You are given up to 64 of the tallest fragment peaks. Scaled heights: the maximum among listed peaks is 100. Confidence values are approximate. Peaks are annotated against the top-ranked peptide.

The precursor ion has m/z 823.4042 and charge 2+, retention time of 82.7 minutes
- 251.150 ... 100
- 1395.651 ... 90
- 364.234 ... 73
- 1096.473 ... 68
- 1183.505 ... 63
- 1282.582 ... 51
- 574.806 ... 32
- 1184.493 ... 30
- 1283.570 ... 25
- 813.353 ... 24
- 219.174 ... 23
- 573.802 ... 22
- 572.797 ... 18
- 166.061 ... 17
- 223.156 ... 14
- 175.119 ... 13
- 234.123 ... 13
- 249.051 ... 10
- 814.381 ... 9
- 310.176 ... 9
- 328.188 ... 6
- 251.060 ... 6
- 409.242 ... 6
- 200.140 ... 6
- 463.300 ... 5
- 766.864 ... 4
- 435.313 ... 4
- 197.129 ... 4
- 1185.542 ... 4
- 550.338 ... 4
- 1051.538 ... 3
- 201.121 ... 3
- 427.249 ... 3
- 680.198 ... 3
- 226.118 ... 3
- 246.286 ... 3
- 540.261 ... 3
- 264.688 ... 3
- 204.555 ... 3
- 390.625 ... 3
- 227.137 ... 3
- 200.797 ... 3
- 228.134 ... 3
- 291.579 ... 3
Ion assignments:
y1 +R	175.119
y4 +YVC	540.261
y7 +SGE	813.353
y10 +PAD	1096.473
y11 +S	1183.505
y12 +V	1282.582
y13 +L	1395.651
y14++ +H	766.864
b2 +LH	251.150
b3 +L	364.234
b4 +V	463.300
b5 +S	550.338
a2	223.156
Interpretation: LHLVSPADSGEYVCR (0.99)
PTMs: none | Chemical formula: C71H112N20O23S | Calculated mass: 1644.7930 Da | Share of listed intensity explained: 64% | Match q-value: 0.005 | Organism: Homo sapiens | Observed mass: 1644.794 Da | Order not fixed by the main ion series: P6-D8, S9-E11, Y12-C14

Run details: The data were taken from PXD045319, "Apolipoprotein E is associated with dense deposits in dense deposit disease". Sample species: Homo sapiens. The study compares the glomerular proteome of two forms of C3 glomerulopathy, dense deposit disease and C3 glomerulonephritis, to explain why deposits appear dense only in dense deposit disease. Glomeruli were laser-microdissected from kidney biopsies of patient cases and controls and analysed by label-free LC-MS/MS. The sample: material: laser-microdissected glomeruli (FFPE kidney biopsy); clinical group: C3 glomerulonephritis. Proteins were subjected to digestion with trypsin.